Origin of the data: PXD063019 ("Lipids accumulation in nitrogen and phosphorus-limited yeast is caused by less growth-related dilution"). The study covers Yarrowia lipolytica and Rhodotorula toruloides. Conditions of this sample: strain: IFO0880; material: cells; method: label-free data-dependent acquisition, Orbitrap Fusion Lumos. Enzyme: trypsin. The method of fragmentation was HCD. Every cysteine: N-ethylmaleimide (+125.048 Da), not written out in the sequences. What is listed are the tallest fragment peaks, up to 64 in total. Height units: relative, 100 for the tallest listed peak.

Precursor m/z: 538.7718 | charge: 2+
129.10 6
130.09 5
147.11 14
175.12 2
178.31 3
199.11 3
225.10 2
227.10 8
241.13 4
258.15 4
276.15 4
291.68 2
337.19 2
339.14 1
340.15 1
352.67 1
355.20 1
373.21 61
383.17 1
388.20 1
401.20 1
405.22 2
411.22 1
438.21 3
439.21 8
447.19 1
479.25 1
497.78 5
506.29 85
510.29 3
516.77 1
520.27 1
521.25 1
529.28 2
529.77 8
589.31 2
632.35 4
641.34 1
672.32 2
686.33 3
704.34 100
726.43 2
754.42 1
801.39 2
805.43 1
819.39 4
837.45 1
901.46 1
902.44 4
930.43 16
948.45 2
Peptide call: TRFPSDPEK
Match probability: 99%
PTMs: none
Elemental formula: C47H73N13O16
Explained intensity: 62%
Bond coverage: 6 of 8
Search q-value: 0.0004
Residues whose order the peaks leave open: T1-R2, P4-S5
Labelled peaks: b_6+ 704.34, y_3+ 373.21, b_8+ 930.43, y_1+ 147.11, int PE 227.10, y_1-H2O+ 129.10, y_1-NH3+ 130.09, y_2+ 276.15, a_8+ 902.44, b_2-NH3+ 241.13, y_7+ 819.39, int PE-CO 199.11, b_6-H2O+ 686.33, b_7+ 801.39, y_6+ 672.32, b_3+ 405.22, b_5+ 589.31, y_3-H2O+ 355.20, b_3-NH3+ 388.20, b_6++ 352.67, b_7++ 401.20, int FPSD 447.19, y_8-H2O++ 479.25